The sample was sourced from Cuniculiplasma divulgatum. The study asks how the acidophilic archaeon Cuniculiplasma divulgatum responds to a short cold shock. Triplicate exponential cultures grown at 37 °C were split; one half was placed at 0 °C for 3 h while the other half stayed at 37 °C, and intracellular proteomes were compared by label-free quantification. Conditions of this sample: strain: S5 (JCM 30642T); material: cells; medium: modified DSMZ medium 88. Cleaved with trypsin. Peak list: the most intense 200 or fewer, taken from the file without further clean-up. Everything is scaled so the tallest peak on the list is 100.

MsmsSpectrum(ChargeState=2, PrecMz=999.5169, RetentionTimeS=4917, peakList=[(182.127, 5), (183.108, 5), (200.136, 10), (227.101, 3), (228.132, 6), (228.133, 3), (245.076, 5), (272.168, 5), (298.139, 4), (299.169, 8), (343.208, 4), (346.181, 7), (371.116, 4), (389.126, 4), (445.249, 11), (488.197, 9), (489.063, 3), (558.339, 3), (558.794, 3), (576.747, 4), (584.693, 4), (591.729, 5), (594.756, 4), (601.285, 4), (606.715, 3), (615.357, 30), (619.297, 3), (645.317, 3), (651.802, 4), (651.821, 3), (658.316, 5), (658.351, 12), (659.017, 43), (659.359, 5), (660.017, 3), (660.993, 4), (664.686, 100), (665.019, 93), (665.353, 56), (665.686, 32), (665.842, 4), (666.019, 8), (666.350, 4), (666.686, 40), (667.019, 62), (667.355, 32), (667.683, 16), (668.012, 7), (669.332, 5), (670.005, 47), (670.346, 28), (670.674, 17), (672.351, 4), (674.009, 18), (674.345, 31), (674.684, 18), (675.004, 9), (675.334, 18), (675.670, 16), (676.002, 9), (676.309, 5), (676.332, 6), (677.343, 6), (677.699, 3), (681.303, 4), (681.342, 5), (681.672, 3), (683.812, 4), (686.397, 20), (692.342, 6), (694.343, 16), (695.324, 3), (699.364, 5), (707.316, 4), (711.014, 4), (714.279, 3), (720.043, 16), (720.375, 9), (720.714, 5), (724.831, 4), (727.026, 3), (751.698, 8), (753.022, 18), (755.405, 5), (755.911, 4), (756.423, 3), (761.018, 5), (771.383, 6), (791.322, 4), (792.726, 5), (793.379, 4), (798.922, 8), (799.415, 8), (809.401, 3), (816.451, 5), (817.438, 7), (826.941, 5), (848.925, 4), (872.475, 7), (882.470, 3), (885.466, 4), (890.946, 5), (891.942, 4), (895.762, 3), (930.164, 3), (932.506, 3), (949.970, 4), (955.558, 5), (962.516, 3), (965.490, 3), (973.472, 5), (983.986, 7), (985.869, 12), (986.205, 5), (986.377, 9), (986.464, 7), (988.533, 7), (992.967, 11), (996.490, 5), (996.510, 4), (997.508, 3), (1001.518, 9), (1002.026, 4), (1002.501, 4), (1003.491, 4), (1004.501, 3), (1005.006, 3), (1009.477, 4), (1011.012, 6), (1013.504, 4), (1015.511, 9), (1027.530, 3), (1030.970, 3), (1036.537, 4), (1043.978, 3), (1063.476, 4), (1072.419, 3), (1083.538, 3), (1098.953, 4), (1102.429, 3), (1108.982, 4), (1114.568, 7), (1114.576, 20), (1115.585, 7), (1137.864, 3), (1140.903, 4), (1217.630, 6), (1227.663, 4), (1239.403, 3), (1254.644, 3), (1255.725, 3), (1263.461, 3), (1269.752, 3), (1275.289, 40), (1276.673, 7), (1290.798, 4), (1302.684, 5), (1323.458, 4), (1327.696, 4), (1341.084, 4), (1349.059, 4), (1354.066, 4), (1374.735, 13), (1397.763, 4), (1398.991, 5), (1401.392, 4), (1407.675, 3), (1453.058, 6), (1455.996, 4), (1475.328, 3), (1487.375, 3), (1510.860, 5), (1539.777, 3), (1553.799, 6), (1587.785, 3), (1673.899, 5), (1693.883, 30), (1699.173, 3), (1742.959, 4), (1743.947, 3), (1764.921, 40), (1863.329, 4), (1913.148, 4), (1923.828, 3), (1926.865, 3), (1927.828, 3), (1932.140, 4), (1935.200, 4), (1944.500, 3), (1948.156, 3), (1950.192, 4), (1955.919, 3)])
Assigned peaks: [(346.181, "y3+ +GNR"), (445.249, "y4+ +V"), (558.339, "y5+ +L"), (615.357, "y6+ +G"), (686.397, "y7+ +A"), (817.438, "y8+ +M"), (1114.568, "y11+ +PEA"), (1227.663, "y12+ +L"), (1397.763, "y14+ +GL"), (1510.860, "y15+ +I"), (389.126, "b4+"), (488.197, "b5+ +V"), (601.285, "b6+ +I"), (658.316, "b7+ +G"), (771.383, "b8+ +L"), (1553.799, "b16+"), (371.116, "b4-H2O+")]
Match: DGSEVIGLLPEAMAGLVGNR
Confidence: good, 90%
Chemical formula: C85H144N24O29S | Calculated monoisotopic mass: 1997.0252 Da | Mass error: -3.0 ppm | Intensity explained: 8% | Bonds covered: 12 of 19 | Source protein: DUF302 domain-containing protein (CPM_1715, A0A1N5WBT8) | Location: 87-106 | Taxon: Cuniculiplasma divulgatum | Residues the ladder does not order: D1-E4, P10-A12, G18-R20